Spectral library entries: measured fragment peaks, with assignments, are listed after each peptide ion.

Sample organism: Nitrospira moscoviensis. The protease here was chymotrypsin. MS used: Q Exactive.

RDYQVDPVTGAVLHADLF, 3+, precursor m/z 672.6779
143.118	6	?
155.082	5	?
157.133	4	?
159.077	7	?
166.087	26	y1
169.097	5	?
169.134	22	?
173.129	4	?
182.081	6	?
183.149	7	?
185.092	8	?
187.072	5	?
188.071	8	?
197.129	11	?
200.140	4	?
201.124	10	?
205.098	4	?
209.104	8	?
213.087	6	?
215.103	12	?
215.139	5	?
226.120	5	?
228.135	6	int GAV
229.155	5	?
230.114	6	int TGA
243.135	6	?
251.151	8	?
269.124	5	?
272.134	4	b2
279.171	5	y2
280.167	6	int PVT-H2O
282.132	4	b4^2
298.177	9	int PVT
306.120	4	?
324.131	19	int HAD
326.172	5	?
329.182	6	int VTGA
435.200	4	b3
437.216	14	int LHAD
437.709	4	b7^2
452.228	7	?
535.276	5	?
550.303	5	?
563.258	30	b4
579.327	7	?
602.295	14	y5
613.830	4	?
634.335	11	a5
634.844	6	?
650.366	4	?
662.326	14	b5
664.348	7	?
698.884	4	?
705.370	4	?
765.392	11	?
777.352	100	b6
817.763	6	?
818.432	4	?
869.934	4	?
874.402	10	b7
878.480	4	?
945.487	10	a8
973.485	7	b8
1043.559	8	y10
Certainty: 99%

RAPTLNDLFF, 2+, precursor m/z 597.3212
84.045	3	?
84.082	7	?
86.097	52	Imm-L/I
87.056	3	Imm-N
88.040	2	Imm-D
101.072	1	?
102.055	2	?
103.055	2	?
104.053	1	?
110.072	3	?
115.087	2	?
120.081	100	Imm-F
129.103	8	?
130.066	1	?
132.102	1	?
136.076	4	?
155.082	1	?
156.078	2	?
157.134	2	?
159.113	1	?
166.087	20	y1
175.120	2	?
183.150	1	?
185.130	1	?
197.129	1	?
201.124	2	int DL-CO
226.156	1	?
228.149	2	b2
229.119	1	int DL
230.077	4	int ND
233.165	1	?
261.164	2	b5-H2O^2
313.155	12	y2
326.136	2	?
327.191	2	b6^2
343.162	2	int LND
384.704	3	b7^2
408.237	1	b4-H2O
426.246	6	b4
522.314	1	?
539.331	6	b5
653.376	3	b6
670.402	1	?
687.380	1	?
696.417	2	?
751.376	3	b7-NH3
768.401	54	b7
816.417	1	?
853.489	2	a8
864.454	1	b8-NH3
881.484	15	b8
1000.556	5	a9
1028.558	3	b9
1029.549	2	?
Certainty: 99%